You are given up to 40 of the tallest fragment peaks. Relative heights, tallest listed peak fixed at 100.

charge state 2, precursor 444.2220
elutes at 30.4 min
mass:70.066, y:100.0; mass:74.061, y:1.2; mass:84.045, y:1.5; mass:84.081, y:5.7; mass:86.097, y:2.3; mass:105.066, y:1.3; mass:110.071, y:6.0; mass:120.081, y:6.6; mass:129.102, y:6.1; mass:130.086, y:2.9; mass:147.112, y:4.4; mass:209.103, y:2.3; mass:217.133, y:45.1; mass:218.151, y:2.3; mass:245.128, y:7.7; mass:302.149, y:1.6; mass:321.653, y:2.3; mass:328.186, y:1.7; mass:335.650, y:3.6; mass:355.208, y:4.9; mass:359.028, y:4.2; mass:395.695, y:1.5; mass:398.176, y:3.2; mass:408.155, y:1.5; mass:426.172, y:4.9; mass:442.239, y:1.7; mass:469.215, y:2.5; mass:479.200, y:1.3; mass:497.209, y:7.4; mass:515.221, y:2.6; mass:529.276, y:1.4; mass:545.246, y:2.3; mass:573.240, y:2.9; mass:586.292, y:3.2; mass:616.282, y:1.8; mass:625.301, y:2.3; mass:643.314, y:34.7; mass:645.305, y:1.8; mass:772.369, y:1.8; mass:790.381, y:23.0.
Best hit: MLDFYAK (fairly high)
Mods: none
Theoretical neutral mass: 886.4259 Da
Error: +4.0 ppm
Backbone bonds with an ion: 3 of 6
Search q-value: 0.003
Source protein: Ribonuclease 3 (RNT1, Q02555)
Location: 437-443
Species: Saccharomyces cerevisiae
Interpreted peaks: y1 = 147.112, y2 = 218.151, y5 = 643.314, b2 = 245.128, y1-H2O = 129.102, y1-NH3 = 130.086, y5-H2O = 625.301, a2 = 217.133, Imm-K-NH3 = 84.081, Imm-L/I = 86.097, Imm-F = 120.081

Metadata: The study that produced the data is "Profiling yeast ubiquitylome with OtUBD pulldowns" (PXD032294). The sample was obtained from Saccharomyces cerevisiae. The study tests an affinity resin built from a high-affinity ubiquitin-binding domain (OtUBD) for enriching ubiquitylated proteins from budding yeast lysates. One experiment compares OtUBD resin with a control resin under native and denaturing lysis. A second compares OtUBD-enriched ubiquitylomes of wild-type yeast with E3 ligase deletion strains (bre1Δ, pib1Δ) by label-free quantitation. Sample conditions: material: whole cell lysate, affinity pulldown eluate; medium: YPD; time: mid-exponential phase. The protein sample was treated with trypsin for digestion. Instrument | Q Exactive.